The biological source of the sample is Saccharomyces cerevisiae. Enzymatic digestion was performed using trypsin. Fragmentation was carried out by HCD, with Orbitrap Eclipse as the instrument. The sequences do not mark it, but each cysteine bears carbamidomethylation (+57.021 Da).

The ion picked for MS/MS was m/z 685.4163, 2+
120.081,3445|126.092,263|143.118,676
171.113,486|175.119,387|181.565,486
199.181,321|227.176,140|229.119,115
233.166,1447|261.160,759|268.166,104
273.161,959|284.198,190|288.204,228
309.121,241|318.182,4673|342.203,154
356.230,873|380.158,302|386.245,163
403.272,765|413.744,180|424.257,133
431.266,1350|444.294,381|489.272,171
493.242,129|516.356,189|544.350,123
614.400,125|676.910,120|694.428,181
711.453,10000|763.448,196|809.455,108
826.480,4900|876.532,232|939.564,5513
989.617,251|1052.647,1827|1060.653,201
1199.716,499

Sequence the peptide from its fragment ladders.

The precursor ion at m/z 685.4163 carries charge 2+, so its neutral mass is 1368.818 Da.

The y ladder begins at 19.018 (water plus a proton) and is read from the C-terminus:
y1 175.119: +156.101 = R
y2 288.204: +113.085 = L/I
y(n) 444.294: +156.090 = a gap that could be R, or G + V
y(n) 614.400: +170.106 = a gap that could be A + V, or G + L/I
y(n) 711.453: +97.053 = P
y(n) 826.480: +115.027 = D
y(n) 939.564: +113.084 = L/I
y(n) 1052.647: +113.083 = L/I
y(n) 1199.716: +147.069 = F
Spacing between the final y ion and MH+: 170.11 = a gap that could be A + V, or G + L/I

b ions, from the N-terminus, starting at a proton (1.007):
b2 171.113: +170.106 = a gap that could be A + V, or G + L/I
b3 318.182: +147.069 = F
b4 431.266: +113.084 = L/I
b5 544.350: +113.084 = L/I

The steps fix {170.106}FLLDP{170.106}{156.090}LR, where a mass stands for residues that they leave open. L is written for L/I.

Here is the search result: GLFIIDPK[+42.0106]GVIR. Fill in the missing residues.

170.106 Da is GL, whose residues add up to 170.106.
170.106 Da is K[+42.0106], whose residues add up to 170.106.
156.090 Da is GV, whose residues add up to 156.090.
Total: 1368.813 Da calculated, 1368.818 Da from the precursor.

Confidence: high, 99%
Fragment ions: y1 (175.119); y2 (288.204); y4 (444.294); y5 (614.400); y6 (711.453); y6(2+) (356.230); y7 (826.480); y7(2+) (413.744); y8 (939.564); y9 (1052.647); y10 (1199.716); b2 (171.113); b3 (318.182); b4 (431.266); b5 (544.350); y6-17 (694.428); y7-17 (809.455); a2 (143.118); a4 (403.272); a5 (516.356); internal II-28 (199.181); internal II (227.176); internal ID (229.119); internal LF-28 (233.166); internal LF (261.160); internal PK[+42.0106] (268.166); internal IID (342.203); internal PK[+42.0106]GV (424.257); internal FIID (489.272); imm F (120.081); imm K(ac)-17 (126.092)